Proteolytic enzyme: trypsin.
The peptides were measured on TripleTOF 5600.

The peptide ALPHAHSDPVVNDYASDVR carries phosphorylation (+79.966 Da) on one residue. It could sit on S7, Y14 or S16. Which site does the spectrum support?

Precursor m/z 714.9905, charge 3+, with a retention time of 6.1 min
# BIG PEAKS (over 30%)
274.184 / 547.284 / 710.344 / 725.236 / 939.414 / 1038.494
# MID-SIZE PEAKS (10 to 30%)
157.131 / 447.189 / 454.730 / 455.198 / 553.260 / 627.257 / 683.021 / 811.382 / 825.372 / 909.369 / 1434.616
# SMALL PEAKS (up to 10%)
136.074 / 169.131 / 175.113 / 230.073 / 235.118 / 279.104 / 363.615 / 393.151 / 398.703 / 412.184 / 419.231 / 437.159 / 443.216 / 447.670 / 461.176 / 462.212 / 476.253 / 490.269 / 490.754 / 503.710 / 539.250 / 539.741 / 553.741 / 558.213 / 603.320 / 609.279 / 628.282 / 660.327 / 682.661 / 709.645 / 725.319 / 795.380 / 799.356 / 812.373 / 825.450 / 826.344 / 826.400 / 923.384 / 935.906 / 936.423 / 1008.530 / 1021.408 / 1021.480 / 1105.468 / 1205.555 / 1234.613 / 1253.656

ALPHAHS[Phospho]DPVVNDYASDVR, with S7 as the site. The evidence from y6 at 710.344, y8 at 939.414 and y9 at 1038.494 fits S7 and not Y14. The fragment evidence, y6 at 710.344, y8 at 939.414 and y9 at 1038.494, agrees with S7 but not with S16.

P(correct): 0.99
Peak labels:
mz,ion
274.184,y2
476.253,y4
547.284,y5
710.344,y6
825.372,y7
939.414,y8
1038.494,y9
1234.613,y11
490.269,b5
909.369,b8
503.710,b9^2
1105.468,b10
811.382,b8-H3PO4
454.730,b9-H3PO4^2
157.131,a2
235.118,internal-PH
443.216,internal-PHAH
725.236,internal-PHAHS[Phospho]D
136.074,imm(Y)